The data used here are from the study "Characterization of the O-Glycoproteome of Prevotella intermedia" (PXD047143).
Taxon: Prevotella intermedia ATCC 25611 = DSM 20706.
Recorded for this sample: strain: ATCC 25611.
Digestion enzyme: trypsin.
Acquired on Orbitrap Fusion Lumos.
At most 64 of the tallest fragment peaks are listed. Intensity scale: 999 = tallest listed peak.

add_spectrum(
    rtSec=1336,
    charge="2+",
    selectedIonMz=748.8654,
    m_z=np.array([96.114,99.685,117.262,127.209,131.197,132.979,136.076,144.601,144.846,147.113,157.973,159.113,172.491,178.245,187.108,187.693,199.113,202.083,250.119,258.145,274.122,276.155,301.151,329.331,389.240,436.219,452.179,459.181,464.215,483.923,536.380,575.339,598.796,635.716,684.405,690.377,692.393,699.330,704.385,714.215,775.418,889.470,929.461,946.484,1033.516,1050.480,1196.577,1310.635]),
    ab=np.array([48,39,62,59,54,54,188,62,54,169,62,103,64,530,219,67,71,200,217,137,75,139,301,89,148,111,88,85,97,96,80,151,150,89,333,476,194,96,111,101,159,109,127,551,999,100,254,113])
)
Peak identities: 136.076: Y immonium, 147.113: y1, 159.113: a2, 187.108: b2, 202.083: int. SN, 258.145: y2-H2O, 276.155: y2, 301.151: b3, 389.240: y3, 436.219: a4, 452.179: int. SNYS, 464.215: b4, 575.339: y4, 598.796: y10^2, 699.330: y12^2, 704.385: y5, 775.418: y6, 889.470: y7, 929.461: y8-NH3, 946.484: y8, 1033.516: y9, 1196.577: y10
Ranking:
  VSNYSGNAEK[+58.0055]IEK | 0.75
  none of these | 0.25
Neutral mass: 1495.716 Da